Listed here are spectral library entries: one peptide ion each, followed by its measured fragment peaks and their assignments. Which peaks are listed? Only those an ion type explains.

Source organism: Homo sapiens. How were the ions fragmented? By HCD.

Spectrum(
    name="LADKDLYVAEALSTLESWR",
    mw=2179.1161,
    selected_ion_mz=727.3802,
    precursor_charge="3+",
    mz=np.array([878.435,791.402,185.128,157.133,136.075,577.272,991.517,918.497,690.357,201.087,175.119,819.426,102.055,448.227,559.786,215.140,989.535,1062.552,1189.590,173.092,495.269,201.123,361.198,243.133,300.154,143.118,171.113,459.749,272.125,159.092,595.307,543.270,773.385,197.128,229.118,973.507,860.426,158.093,1118.557,277.154,183.076,244.130]),
    I=np.array([100,54,46,45,42,41,40,35,33,32,30,30,28,27,22,21,19,19,18,16,16,14,11,11,6,6,6,5,5,5,5,5,4,4,4,4,4,4,4,4,4,4]),
    label=["y7","y6","b2","a2","immonium Y","y4","y8","b8","y5","internal AE","y1","b7","immonium E","y3","b10++","internal TL","b9","y9","b11","internal AE-CO","b9++","internal LS","y2","internal LE","b3","internal VA-CO","internal VA","b8++","internal AEA","immonium W","b11++","b5","y6-H2O","internal TL-H2O","internal DL","y8-H2O","y7-H2O","y1-NH3","b10","internal LY","internal AE-H2O","internal DK"]
)
Match probability: 99%

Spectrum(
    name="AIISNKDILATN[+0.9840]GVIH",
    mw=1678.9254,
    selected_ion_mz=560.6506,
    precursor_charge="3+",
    mz=np.array([157.134,156.077,742.409,855.492,185.129,540.278,712.362,641.326,269.161,825.447,425.251,694.351,274.102,1053.563,739.408,691.869,748.409,321.166,623.316,807.436,682.868,298.212,725.387,272.125,739.900,938.528,373.172,347.679,920.514,838.464,1035.549,330.175,251.150]),
    I=np.array([100,85,52,51,44,41,40,38,36,20,20,19,12,11,11,11,10,9,8,7,7,6,6,6,6,6,6,5,5,5,5,5,4]),
    label=["a2","y1","b7","b8","b2","y5","y7","y6","y2","y8","y4","y7-H2O","internal TN[+0.9840]G","y10","y14-H2O++","y13++","y14++","y6++","y6-H2O","y8-H2O","y13-H2O++","b3","b7-NH3","internal N[+0.9840]GV","y14-NH3++","y9","internal TN[+0.9840]GV","y7-H2O++","y9-H2O","b8-NH3","y10-H2O","internal SNK","y2-H2O"]
)
Match probability: 99%

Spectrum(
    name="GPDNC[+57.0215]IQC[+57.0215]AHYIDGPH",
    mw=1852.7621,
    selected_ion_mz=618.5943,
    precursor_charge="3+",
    mz=np.array([310.151,701.324,156.076,590.750,838.383,425.178,1069.450,270.108,155.081,538.262,655.800,909.413,384.150,213.087,590.254,735.814,850.851,1180.490,850.350,246.127,253.129,535.230,792.837,599.260,1197.504,133.043,275.080,419.696,252.098,527.153,390.107,235.119,529.241,613.255,327.129,841.840,683.320,366.139,402.181,520.248,1310.597,369.134,242.150,367.121,784.323,274.123,292.140,230.078,612.922,185.092,577.227,407.169,647.287,544.181]),
    I=np.array([100,76,69,60,56,50,50,49,47,47,43,41,41,40,38,34,32,28,27,27,27,27,24,22,22,22,20,19,18,16,16,15,15,15,14,14,14,13,13,12,12,11,11,11,10,10,10,9,9,9,8,8,8,8]),
    label=["y3","y6","y1","y10-NH3++","y7","y4","y9","b3","b2","y5","y11++","y8","b4","internal PD","y10-H2O++","y12++","y14++ iso1","y10-NH3","y14++","internal C[+57.0215]I-CO","y2","y9++","y13++","y10++","y10","immonium C(cam)","internal NC[+57.0215]","y7++","b3-H2O","b5-NH3","internal DNC[+57.0215]","y2-H2O","internal HYID","precursor-NH3+++ iso1","internal PDN","y14-NH3++","y6-H2O","b4-H2O","internal C[+57.0215]IQ","y5-H2O","y11","internal C[+57.0215]AH","internal IQ","b4-NH3","y13-NH3++","internal C[+57.0215]I","y3-H2O","internal DN","precursor-NH3+++","internal PD-CO","b10++","y4-H2O","y11-NH3++","b5"]
)
Match probability: 99%

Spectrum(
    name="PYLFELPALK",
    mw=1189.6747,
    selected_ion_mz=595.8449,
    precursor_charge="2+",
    mz=np.array([233.128,428.286,261.123,930.566,817.482,120.081,136.075,541.370,129.102,1093.632,670.416,374.206,390.202,282.181,147.113,169.097,260.196,130.086,249.159,763.402,277.118,261.158,650.316,233.165,410.275,503.286,277.154,553.268,141.102,102.055,331.232,493.283,395.264,211.144,521.275,242.186,652.398]),
    I=np.array([100,73,70,38,35,28,24,16,16,14,13,13,13,13,12,11,10,9,7,5,5,4,4,4,4,4,3,3,3,3,2,2,1,1,1,1,1]),
    label=["a2","y4","b2","y8","y7","immonium F","immonium Y","y5","y1-H2O","y9","y6","b3","internal LFE","internal LPA","y1","internal PA","y2","y1-NH3","internal YL-CO","b6","internal FE","internal LF","b5","internal LF-CO","y4-H2O","internal LFEL","internal YL","internal YLFE","internal PA-CO","immonium E","y3","a4","internal LPAL","internal LP","b4","y2-H2O","y6-H2O"]
)
Match probability: 99%

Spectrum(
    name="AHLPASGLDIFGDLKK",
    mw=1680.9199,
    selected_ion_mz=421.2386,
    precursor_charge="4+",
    mz=np.array([707.409,468.265,416.986,322.188,201.124,560.341,120.081,553.317,634.329,596.836,417.237,490.279,143.118,416.734,410.751,209.103,524.808,419.240,129.102,171.113,229.120,354.209,935.523,844.429,616.317,373.171,147.113,286.140,587.825,320.122,559.306,275.207,398.227,110.072,130.086]),
    I=np.array([100,99,94,91,88,84,71,58,49,46,45,43,39,33,32,32,28,27,27,17,17,16,15,13,12,11,11,10,9,9,8,8,8,6,5]),
    label=["y6","y8++","precursor-NH3++++","b3","internal LD-CO","y5","immonium F","y10++","b7","y11++","precursor-NH3++++ iso1","b5","internal GL-CO","precursor-H2O++++","y7++","b2","y9++","b4","y1-H2O","internal GL","internal LD","y6++","y8","b9-H2O","b7-H2O","internal SGLD","y1","internal GLD","y11-H2O++","internal FGD","b6-H2O","y2","y11+++","immonium H","y1-NH3"]
)
Match probability: 99%